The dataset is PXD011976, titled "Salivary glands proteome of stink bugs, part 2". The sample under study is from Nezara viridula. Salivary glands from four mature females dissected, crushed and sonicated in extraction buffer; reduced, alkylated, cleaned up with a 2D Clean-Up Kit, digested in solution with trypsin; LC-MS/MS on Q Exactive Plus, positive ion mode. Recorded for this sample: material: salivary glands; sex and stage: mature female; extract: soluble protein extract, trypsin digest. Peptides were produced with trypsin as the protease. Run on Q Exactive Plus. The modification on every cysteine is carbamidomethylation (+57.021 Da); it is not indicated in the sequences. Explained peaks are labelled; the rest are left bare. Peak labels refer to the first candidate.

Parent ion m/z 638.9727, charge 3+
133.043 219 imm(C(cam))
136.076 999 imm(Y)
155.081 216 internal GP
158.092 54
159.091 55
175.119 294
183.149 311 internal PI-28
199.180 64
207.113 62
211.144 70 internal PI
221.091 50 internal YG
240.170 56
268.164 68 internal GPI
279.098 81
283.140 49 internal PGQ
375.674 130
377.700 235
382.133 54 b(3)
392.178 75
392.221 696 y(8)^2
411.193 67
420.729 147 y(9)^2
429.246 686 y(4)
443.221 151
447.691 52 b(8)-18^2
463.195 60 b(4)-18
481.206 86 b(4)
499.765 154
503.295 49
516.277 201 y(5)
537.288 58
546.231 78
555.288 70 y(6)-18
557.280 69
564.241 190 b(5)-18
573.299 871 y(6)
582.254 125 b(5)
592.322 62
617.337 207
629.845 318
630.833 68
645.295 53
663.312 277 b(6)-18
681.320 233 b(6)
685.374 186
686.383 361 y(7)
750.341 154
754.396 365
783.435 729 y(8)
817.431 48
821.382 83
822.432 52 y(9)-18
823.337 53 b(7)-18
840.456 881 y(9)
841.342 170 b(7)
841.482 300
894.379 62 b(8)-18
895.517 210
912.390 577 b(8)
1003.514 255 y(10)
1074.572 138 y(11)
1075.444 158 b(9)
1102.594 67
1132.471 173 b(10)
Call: EHDVTVCAYGPIGSPGQK - secure
PTMs: only the fixed ones
Elemental formula: C82H127N23O28S
Calculated mass: 1913.8942 Da
Cleavages seen: 12 of 17
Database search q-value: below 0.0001
From protein: NADP-dependent oxidoreductase domain-containing protein (NEZAVI_LOCUS1984, A0A9P0H301)
Position in protein: 431-448
Organism: Nezara viridula
Precursor neutral mass: 1913.896 Da